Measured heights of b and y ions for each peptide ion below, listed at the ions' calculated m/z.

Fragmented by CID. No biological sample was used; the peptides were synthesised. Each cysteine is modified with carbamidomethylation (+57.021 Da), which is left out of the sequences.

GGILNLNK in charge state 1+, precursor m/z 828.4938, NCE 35
261.156;175(y2) 341.218;250(b4) 374.240;512(y3) 455.261;350(b5) 488.283;824(y4)
568.345;999(b6) 601.367;724(y5) 682.388;400(b7) 714.451;187(y6) 771.472;50(y7)

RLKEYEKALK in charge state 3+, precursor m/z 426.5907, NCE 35
135.600;30(b2++) 147.113;50(y1) 260.197;20(y2) 264.169;80(b4++) 270.192;50(b2)
331.234;50(y3) 345.700;50(b5++) 376.221;190(y6++) 398.287;160(b3) 410.222;50(b6++)
440.742;60(y7++) 459.329;70(y4) 474.269;220(b7++) 504.790;10(y8++) 509.788;210(b8++)
527.330;120(b4) 566.330;999(b9++) 588.372;60(y5) 690.393;20(b5) 751.435;60(y6)
819.436;40(b6) 947.531;20(b7)

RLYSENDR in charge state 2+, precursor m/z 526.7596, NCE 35
175.119;449(y1) 270.192;29(b2) 290.146;14(y2) 404.189;275(y3) 433.256;116(b3)
448.709;29(y7++) 520.288;87(b4) 533.231;14(y4) 620.263;58(y5) 649.330;376(b5)
763.373;87(b6) 783.327;159(y6) 878.400;999(b7) 896.411;290(y7)

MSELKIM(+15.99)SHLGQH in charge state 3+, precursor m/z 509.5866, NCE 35
156.077;100(y1) 219.080;70(b2) 296.154;30(y5++) 339.670;30(y6++) 341.157;80(y3)
348.122;60(b3) 413.187;40(y7++) 425.214;30(b7++) 454.241;150(y4) 461.206;60(b4)
468.730;20(b8++) 469.729;160(y8++) 533.777;190(y9++) 537.260;80(b9++) 589.301;20(b5)
590.319;240(y10++) 591.300;270(y5) 593.802;40(b10++) 622.312;30(b11++) 654.840;649(y11++)
678.332;90(y6) 686.342;350(b12++) 698.356;999(y12++) 702.385;20(b6) 825.367;30(y7)
849.421;10(b7) 938.451;40(y8)

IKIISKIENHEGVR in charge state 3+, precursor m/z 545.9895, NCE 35
175.119;10(y1) 242.186;80(b2) 331.209;30(y3) 355.270;60(b3) 356.180;30(y6++)
460.251;30(y4) 468.354;20(b4) 477.244;30(y8++) 555.386;20(b5) 584.807;220(y10++)
588.859;20(b10++) 597.310;20(y5) 641.349;290(y11++) 653.380;20(b11++) 697.891;999(y12++)
711.353;30(y6) 731.425;20(b13++) 761.939;80(y13++) 840.396;40(y7) 953.480;30(y8)

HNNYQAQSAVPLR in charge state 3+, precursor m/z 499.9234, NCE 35
175.119;10(y1) 183.580;10(b3++) 193.132;20(y3++) 242.666;30(y4++) 252.109;10(b2)
265.111;20(b4++) 278.184;20(y5++) 288.203;30(y2) 321.700;80(y6++) 329.141;380(b5++)
364.659;490(b6++) 366.152;70(b3) 385.256;829(y3) 421.248;140(y8++) 428.688;350(b7++)
472.204;999(b8++) 484.324;809(y4) 485.277;529(y9++) 507.723;220(b9++) 529.215;130(b4)
555.361;659(y5) 557.257;989(b10++) 566.809;30(y10++) 605.784;30(b11++) 623.831;40(y11++)
642.393;589(y6) 657.274;380(b5) 662.326;70(b12++) 680.852;20(y12++) 728.311;190(b6)
770.452;130(y7) 841.489;50(y8) 856.370;90(b7) 943.402;20(b8) 1014.439;40(b9)

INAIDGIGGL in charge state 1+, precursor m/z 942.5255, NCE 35
299.171;29(b3) 359.229;14(y4) 416.250;86(y5) 527.282;271(b5) 531.277;157(y6)
584.304;357(b6) 697.388;999(b7) 754.409;628(b8) 811.431;685(b9) 829.441;114(y9)

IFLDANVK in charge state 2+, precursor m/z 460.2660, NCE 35
261.160;490(b2) 374.244;60(b3) 403.724;20(y7++) 431.261;40(y4) 489.271;20(b4)
546.288;190(y5) 659.372;999(y6) 806.441;120(y7)

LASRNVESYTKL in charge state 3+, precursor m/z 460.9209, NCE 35
185.128;80(b2) 214.634;10(b4++) 260.197;30(y2) 262.658;10(y4++) 272.160;100(b3)
306.174;40(y5++) 321.190;60(b6++) 361.245;70(y3) 370.695;20(y6++) 385.711;290(b7++)
420.229;80(y7++) 428.262;100(b4) 429.227;100(b8++) 477.251;20(y8++) 510.759;50(b9++)
524.308;100(y4) 542.305;110(b5) 555.301;100(y9++) 561.283;40(b10++) 598.817;999(y10++)
611.340;340(y5) 625.330;160(b11++) 634.336;190(y11++) 641.373;70(b6) 740.383;70(y6)
770.416;40(b7)